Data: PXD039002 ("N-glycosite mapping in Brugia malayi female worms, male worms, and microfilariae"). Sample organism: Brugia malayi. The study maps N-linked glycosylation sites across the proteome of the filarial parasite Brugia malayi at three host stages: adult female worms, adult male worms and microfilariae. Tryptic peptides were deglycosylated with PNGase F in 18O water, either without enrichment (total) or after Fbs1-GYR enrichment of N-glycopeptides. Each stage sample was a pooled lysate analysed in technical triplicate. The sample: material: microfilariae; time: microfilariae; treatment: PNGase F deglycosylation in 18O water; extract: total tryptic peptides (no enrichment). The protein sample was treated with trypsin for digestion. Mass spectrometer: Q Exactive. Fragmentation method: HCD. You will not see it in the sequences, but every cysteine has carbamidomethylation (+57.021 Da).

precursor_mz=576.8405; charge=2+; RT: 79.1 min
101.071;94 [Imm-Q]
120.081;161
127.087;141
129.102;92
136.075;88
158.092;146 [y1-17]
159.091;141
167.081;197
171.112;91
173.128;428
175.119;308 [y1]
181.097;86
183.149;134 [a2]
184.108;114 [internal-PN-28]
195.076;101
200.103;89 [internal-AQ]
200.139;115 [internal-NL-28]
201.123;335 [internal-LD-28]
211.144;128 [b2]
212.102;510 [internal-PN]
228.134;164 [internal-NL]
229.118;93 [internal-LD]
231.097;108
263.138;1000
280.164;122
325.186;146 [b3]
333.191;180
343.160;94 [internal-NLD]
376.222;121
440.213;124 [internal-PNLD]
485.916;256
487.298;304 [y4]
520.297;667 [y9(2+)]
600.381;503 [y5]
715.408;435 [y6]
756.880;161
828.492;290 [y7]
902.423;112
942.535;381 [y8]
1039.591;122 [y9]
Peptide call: IPNLDIAQLR
How sure: 99%
Chemical formula: C51H89N15O15
Precursor error: +0.2 ppm
Protein: 26S proteasome non-ATPase regulatory subunit 6 (bma-rpn-7, A0A0J9Y1C6)
Protein's organism: Brugia malayi
Residues whose order the peaks leave open: A7-L9